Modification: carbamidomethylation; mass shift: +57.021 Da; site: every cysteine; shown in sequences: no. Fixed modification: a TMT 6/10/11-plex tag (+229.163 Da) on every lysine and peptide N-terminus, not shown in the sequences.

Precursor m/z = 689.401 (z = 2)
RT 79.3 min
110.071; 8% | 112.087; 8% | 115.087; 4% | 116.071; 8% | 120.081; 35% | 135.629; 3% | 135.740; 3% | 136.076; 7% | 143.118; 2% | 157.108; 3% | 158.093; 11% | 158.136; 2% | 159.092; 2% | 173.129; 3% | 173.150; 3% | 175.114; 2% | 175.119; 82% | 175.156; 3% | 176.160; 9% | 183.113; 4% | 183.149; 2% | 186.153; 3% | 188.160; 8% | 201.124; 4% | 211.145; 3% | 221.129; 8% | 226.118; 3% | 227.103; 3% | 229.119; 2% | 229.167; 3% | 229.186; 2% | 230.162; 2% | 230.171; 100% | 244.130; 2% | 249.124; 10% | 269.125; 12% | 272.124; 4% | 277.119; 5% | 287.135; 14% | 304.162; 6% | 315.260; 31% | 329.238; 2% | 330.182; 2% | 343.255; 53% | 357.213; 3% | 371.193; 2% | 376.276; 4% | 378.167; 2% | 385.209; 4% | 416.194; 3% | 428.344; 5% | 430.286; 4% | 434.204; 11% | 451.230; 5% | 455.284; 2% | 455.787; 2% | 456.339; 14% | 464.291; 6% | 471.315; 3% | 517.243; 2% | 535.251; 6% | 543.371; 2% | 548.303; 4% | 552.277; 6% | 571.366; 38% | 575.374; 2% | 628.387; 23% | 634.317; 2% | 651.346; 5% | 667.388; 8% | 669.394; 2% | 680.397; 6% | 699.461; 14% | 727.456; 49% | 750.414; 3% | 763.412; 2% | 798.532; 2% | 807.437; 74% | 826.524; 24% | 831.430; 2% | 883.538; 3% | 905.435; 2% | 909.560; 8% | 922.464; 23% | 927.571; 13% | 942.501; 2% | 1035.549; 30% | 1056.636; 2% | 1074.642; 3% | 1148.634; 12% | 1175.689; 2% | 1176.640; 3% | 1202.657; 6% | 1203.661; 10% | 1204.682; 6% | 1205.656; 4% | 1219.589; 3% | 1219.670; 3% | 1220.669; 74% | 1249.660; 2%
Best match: LIDGVVTFER
P(correct): 0.99
Modified residues: only the fixed ones
Chemical formula: C60[13C]4H105N14[15N]O18
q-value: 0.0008
From protein: Large ribosomal subunit protein bL27 (rpmA, Q9Z3H6)
Protein positions: 62-71
Termini: one end was not made by the enzyme
Order taken from the database: none
Marked peaks: 175.119 [y1], 304.162 [y2], 451.230 [y3], 552.277 [y4], 651.346 [y5], 750.414 [y6], 807.437 [y7], 922.464 [y8], 1035.549 [y9], 343.255 [b1], 456.339 [b2], 571.366 [b3], 628.387 [b4], 727.456 [b5], 826.524 [b6], 927.571 [b7], 1074.642 [b8], 157.108 [y1-H2O], 158.093 [y1-NH3], 287.135 [y2-NH3], 434.204 [y3-NH3], 535.251 [y4-NH3], 634.317 [y5-NH3], 905.435 [y8-NH3], 909.560 [b7-H2O], 1056.636 [b8-H2O], 315.260 [a1], 428.344 [a2], 543.371 [a3], 699.461 [a5], 798.532 [a6], 680.397 [prec-H2O++], 173.129 [internal VT-CO], 183.113 [internal VT-H2O], 201.124 [internal VT], 221.129 [internal TF-CO], 229.119 [internal ID], 249.124 [internal TF], 272.124 [internal DGV], 277.119 [internal FE], 357.213 [internal GVVT], 371.193 [internal DGVV], 378.167 [internal TFE], 385.209 [internal IDGV], 112.087 [R-NH3 immonium], 120.081 [F immonium], 230.171 [cleaved tag]

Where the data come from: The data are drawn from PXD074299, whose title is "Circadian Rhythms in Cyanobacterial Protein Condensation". The sample was prepared from Synechococcus elongatus PCC 7942 = FACHB-805. Sample conditions: strain: PCC 7942; time: dawn; extract: soluble supernatant fraction. Digested with trypsin. The fragmentation method was HCD, and the measurements were made on Orbitrap Fusion Lumos.